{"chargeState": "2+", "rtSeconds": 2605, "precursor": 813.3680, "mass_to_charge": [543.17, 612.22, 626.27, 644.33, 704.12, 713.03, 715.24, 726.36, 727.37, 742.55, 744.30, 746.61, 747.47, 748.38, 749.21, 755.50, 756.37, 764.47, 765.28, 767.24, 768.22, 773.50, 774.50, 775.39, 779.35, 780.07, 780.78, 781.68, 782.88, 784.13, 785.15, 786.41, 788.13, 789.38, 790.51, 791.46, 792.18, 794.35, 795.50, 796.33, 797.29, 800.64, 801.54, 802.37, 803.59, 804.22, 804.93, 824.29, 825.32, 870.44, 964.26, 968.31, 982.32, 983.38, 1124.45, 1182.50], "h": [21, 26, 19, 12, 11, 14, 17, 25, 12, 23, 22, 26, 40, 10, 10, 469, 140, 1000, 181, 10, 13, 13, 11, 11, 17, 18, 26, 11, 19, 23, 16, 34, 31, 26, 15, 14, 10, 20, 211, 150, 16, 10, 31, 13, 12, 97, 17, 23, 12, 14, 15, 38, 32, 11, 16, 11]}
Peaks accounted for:
612.22: y5
824.29: y7
982.32: y9
726.36: y7-H3PO4
764.47: parent-H3PO4²⁺
804.22: parent-H2O²⁺
825.32: y7 isotope
Peptide call: NSLETVGTPDS[Phospho]GRGR (0.85); alternatively NSLETVGT[Phospho]PDSGRGR (0.15)
The fragments leave the site open.
Calculated mass: 1624.7206 Da; Matched intensity: 39%; Cleavages seen: 3 of 14; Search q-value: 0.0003; Source protein: Synaptotagmin-7 (Syt7, Q9R0N7); Position in protein: 51-65; Organism: Mus musculus; Neutral mass: 1624.721 Da

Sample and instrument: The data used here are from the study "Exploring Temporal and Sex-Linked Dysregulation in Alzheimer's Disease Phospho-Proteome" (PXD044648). Species of origin: Mus musculus. Conditions of this sample: material: hippocampus; time: 9 months of age; extract: TiO2-enriched phosphopeptides. Digestion enzyme: trypsin. Tandem mass spectra were obtained on LTQ Orbitrap Elite by means of CID fragmentation. Fragments were measured at unit resolution, so match them within 0.5 m/z.